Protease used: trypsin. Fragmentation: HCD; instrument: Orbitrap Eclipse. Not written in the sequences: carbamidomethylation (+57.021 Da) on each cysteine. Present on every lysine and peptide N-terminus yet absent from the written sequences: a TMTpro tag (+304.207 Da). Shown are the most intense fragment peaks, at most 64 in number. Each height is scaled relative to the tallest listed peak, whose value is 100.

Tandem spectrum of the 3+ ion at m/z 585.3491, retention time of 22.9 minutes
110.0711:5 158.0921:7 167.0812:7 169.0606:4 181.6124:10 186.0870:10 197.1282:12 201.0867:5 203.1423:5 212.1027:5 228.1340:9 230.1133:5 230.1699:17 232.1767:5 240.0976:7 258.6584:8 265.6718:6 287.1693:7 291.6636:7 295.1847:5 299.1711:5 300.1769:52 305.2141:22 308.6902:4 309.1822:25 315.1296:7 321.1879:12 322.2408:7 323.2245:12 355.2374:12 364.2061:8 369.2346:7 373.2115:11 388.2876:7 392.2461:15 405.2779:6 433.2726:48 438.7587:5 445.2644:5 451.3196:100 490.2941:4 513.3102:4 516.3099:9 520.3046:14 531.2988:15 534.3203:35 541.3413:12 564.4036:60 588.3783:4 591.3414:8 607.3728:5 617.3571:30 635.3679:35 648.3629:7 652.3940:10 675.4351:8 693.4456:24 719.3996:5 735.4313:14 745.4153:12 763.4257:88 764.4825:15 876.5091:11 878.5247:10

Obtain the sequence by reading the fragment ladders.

The precursor ion at m/z 585.3491 carries charge 3+, so its neutral mass is 1753.025 Da.

Start at 19.018 (water plus a proton) and follow the y series from the C-terminus:
y1 451.3196: +432.3018 = K(+304.21)
y2 564.4036: +113.0840 = L/I
y3 693.4456: +129.0420 = E
y4 764.4825: +71.0369 = A
y5 878.5247: +114.0422 = N
Intact peptide (MH+) less the final y ion: 875.51 = a stretch of undetermined residues

The b series is read from the N-terminus and starts from a proton (1.007):
b1 433.2726: +432.2653 = Q with the terminal +304.21
b2 534.3203: +101.0477 = T
b3 635.3679: +101.0476 = T
b4 763.4257: +128.0578 = Q
b5 876.5091: +113.0834 = L/I

The peptide in the match is QTTQINAELK, at 1753.023 Da by calculation. The mass differences alone cannot distinguish L from I.

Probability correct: 99%
Matched peaks:
ion	m/z
y_1	451.3196
y_2	564.4036
y_3	693.4456
y_4	764.4825
y_5	878.5247
b_1	433.2726
b_2	534.3203
b_3	635.3679
b_4	763.4257
b_5	876.5091
y_3-18	675.4351
b_2-18	516.3099
b_3-18	617.3571
b_4-18	745.4153
a_1	405.2779
a_3	607.3728
a_4	735.4313
int(NA-28)	158.0921
int(NA)	186.0870
int(AE)	201.0867
int(TQ-18)	212.1027
int(IN)	228.1340
int(TQ)	230.1133
int(INA)	299.1711
int(NAE)	315.1296
whole tag	305.2141